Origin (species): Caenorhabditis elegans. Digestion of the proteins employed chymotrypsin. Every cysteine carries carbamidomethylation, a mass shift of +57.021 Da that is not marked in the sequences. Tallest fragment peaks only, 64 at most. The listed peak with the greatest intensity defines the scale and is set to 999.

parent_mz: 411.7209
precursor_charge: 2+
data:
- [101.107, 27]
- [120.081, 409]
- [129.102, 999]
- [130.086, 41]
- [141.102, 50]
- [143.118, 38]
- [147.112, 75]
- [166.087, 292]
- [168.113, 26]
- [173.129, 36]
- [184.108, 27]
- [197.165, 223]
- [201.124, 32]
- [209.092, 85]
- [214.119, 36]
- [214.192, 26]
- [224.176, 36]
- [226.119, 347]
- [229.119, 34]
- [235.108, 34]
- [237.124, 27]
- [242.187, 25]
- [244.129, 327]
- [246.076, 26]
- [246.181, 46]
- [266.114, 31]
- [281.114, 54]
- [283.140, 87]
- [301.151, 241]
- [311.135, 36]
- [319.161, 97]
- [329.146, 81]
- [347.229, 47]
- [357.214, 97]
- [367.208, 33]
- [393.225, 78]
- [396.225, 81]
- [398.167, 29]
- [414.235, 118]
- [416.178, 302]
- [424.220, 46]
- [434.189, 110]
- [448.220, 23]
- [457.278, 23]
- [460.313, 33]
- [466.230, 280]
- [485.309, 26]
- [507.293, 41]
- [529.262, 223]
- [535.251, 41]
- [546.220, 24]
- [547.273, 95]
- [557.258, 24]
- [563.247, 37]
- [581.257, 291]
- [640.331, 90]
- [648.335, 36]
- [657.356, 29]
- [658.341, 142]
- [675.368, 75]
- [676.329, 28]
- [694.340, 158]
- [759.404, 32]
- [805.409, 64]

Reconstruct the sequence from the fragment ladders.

Precursor record: m/z 411.7209 | charge 2+ | neutral mass 821.427 Da.

Series: y; read from: C-terminus; start: water plus a proton (19.018):
y1 166.087: +147.069 = F
y2 281.114: +115.027 = D
y4 466.230: +185.116 = a gap, perhaps G + K
y5 581.257: +115.027 = D
y6 694.340: +113.083 = L/I
Subtract the last y ion from the whole peptide (MH+): 128.09 = K

b ladder as read from the N-terminus, with a proton (1.007) as the base:
b2 242.187: +241.180 = a gap, perhaps K + L/I
b3 357.214: +115.027 = D
b4 485.309: +128.095 = K
b6 657.356: +172.047 = a gap, perhaps D + G
Going from the last b ion to the whole peptide (MH+ minus water): 147.07 = F

Given the precursor mass, the b ion at 485.309 and the y ion at 281.114 break bonds that are 57.02 apart: G

The sequence assigned to this spectrum is KIDKGDF, and its computed mass is 821.428 Da. The steps do not tell L from I, so the letters chosen there are not shown by the ladders.

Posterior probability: 99%
Explained peaks: [(120.081, "Imm-F"), (416.178, "int. DKGD"), (166.087, "y(1)"), (581.257, "y(5)"), (466.230, "y(4)"), (301.151, "int. DKG"), (694.340, "y(6)"), (414.235, "int. IDKG"), (357.214, "b(3)"), (640.331, "b(6)-NH3"), (281.114, "y(2)"), (563.247, "y(5)-H2O"), (224.176, "b(2)-H2O"), (657.356, "b(6)"), (676.329, "y(6)-H2O"), (101.107, "a(1)"), (214.192, "a(2)"), (485.309, "b(4)"), (242.187, "b(2)"), (448.220, "y(4)-H2O")]